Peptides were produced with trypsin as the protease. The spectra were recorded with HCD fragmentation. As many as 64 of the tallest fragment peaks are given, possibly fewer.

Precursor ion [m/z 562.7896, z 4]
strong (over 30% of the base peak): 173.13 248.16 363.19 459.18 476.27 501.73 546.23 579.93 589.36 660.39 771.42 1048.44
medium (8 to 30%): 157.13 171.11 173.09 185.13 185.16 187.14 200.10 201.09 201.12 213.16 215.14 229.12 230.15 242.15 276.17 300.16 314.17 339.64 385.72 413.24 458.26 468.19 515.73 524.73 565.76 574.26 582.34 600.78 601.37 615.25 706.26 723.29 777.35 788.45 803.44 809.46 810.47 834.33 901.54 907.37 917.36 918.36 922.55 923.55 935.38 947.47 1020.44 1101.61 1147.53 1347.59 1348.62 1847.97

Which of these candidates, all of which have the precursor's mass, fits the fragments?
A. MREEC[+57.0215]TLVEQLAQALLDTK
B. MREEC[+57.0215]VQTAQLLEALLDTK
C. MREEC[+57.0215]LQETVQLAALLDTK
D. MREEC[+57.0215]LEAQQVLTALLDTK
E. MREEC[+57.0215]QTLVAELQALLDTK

(E)
Totals of matched b and y ions: 8 for A, 7 for B, 7 for C, 7 for D and 18 for E.

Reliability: firm
Assignments: 660.39 (y6) | 248.16 (y2) | 476.27 (y4) | 589.36 (y5) | 363.19 (y3) | 546.23 (b4) | 1048.44 (b8) | 771.42 (y7-NH3) | 459.18 (b7-H2O^2) | 515.73 (b8-H2O^2) | 468.19 (b7^2) | 935.38 (b7) | 201.09 (internal AE) | 706.26 (b5) | 834.33 (b6) | 788.45 (y7) | 187.14 (internal TL-CO) | 300.16 (internal VAE) | 917.36 (b7-H2O) | 1147.53 (b9) | 171.11 (internal VA) | 201.12 (internal LD-CO) | 215.14 (internal TL) | 524.73 (b8^2) | 1101.61 (y10) | 185.16 (internal LV-CO) | 1347.59 (b11) | 918.36 (b7-NH3) | 600.78 (b10-H2O^2) | 242.15 (internal LQ) | 901.54 (y8) | 385.72 (y7-H2O^2) | 907.37 (a7) | 565.76 (b9-NH3^2) | 157.13 (internal AL-CO) | 574.26 (b9^2) | 213.16 (internal LV) | 185.13 (internal AL) | 314.17 (internal AEL) | 458.26 (y4-H2O) | 173.09 (y3-H2O^2) | 229.12 (internal LD) | 230.15 (y2-H2O) | 200.10 (internal QA) | 413.24 (internal LVAE)